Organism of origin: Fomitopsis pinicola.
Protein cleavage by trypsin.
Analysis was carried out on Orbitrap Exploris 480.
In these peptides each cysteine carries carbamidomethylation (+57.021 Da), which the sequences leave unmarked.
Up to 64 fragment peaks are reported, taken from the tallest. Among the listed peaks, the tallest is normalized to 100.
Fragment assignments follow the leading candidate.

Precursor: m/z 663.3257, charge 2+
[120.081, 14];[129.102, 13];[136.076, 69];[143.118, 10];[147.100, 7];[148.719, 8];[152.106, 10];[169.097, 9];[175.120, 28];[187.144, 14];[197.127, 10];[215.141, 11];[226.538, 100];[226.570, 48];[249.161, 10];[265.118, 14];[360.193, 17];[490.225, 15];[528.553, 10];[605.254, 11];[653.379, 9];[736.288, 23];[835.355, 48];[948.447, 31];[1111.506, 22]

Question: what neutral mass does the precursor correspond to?
With 1.00728 as the proton mass, (m/z − 1.00728) × 2 = 1324.637 Da.

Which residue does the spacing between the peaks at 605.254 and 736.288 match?
Observed 131.034, residue mass 131.040, matched to methionine (M).

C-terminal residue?
R = arginine.

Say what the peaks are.
136.08: Y immonium
175.12: y1
187.14: a2
197.13: b2-H2O
215.14: b2
265.12: int(TY)
360.19: b3-H2O
490.23: y4
605.25: y5
736.29: y6
835.36: y7
948.45: y8
1111.51: y9

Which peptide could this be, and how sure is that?
ITYLVMDEADR
Chance of being right: 99%
Other contenders: -

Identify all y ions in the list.
y1, y4, y5, y6, y7, y8 and y9.

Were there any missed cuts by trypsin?
There are none.